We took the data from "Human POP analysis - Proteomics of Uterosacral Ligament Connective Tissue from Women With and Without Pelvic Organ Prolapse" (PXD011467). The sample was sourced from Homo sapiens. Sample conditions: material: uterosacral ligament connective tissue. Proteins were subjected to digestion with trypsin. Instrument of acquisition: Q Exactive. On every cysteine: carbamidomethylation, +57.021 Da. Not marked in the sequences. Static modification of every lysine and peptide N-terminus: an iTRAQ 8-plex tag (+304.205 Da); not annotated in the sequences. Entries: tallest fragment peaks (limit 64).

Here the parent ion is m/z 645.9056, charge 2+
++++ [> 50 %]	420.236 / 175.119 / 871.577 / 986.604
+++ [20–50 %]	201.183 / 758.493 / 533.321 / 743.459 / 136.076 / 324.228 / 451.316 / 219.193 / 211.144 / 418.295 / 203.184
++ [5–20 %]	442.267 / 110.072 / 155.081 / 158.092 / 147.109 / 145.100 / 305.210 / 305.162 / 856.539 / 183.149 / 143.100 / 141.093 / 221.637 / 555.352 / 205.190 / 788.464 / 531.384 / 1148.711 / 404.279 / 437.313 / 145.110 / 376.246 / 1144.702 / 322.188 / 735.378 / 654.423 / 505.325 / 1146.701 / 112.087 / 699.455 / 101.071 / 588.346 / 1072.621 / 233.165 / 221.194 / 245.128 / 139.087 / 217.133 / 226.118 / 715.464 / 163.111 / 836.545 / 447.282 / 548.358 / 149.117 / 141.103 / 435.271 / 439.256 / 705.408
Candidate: DLPLLLFR
Assignment confidence: 0.99
Next best: n/a
Modified residues: only the fixed ones
Error: -3.7 ppm
Share of listed intensity explained: 44%
Bonds covered: 6 of 7
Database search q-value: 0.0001
Species: Homo sapiens
Measured neutral mass: 1289.797 Da
Order not shown by the fragments: P3-L4
Assignments: 112.087 = R-NH3 immonium, 158.092 = y1-NH3, 175.119 = y1, 305.162 = y2-NH3, 305.210 = whole tag, 322.188 = y2, 324.228 = int. LPL, 420.236 = b1, 435.271 = y3, 437.313 = int. LPLL, 505.325 = a2, 533.321 = b2, 548.358 = y4, 715.464 = a4, 743.459 = b4, 758.493 = y6, 856.539 = b5, 871.577 = y7